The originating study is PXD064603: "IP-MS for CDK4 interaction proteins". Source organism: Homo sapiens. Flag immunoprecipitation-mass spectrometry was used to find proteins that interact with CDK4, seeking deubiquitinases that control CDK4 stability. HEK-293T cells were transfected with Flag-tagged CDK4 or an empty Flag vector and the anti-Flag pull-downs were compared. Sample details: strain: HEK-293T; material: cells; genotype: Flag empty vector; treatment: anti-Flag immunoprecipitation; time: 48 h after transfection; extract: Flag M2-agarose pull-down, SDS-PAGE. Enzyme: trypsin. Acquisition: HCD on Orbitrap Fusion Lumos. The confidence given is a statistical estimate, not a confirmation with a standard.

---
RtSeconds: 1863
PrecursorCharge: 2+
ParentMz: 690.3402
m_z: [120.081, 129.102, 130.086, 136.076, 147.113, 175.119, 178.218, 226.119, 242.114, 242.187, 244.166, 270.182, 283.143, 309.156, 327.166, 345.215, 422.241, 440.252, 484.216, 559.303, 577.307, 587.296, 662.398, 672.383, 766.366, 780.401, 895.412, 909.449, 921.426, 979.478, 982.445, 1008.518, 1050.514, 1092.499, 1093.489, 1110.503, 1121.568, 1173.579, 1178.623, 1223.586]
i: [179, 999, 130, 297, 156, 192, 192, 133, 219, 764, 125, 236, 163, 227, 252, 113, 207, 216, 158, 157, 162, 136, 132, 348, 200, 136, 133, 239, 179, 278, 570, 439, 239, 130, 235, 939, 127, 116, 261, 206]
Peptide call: (cam)-VLQSEFC(cam)NAVR
P(correct): 60%
Measured neutral mass: 1378.666 Da
Peak annotations:
| m/z | ion |
|---|---|
| 120.081 | F immonium |
| 129.102 | a(1) |
| 175.119 | y(1) |
| 242.187 | a(2) |
| 270.182 | b(2) |
| 766.366 | y(6) |
| 895.412 | y(7) |
| 982.445 | y(8) |
| 1092.499 | y(9)-H2O |
| 1110.503 | y(9) |
| 1223.586 | y(10) |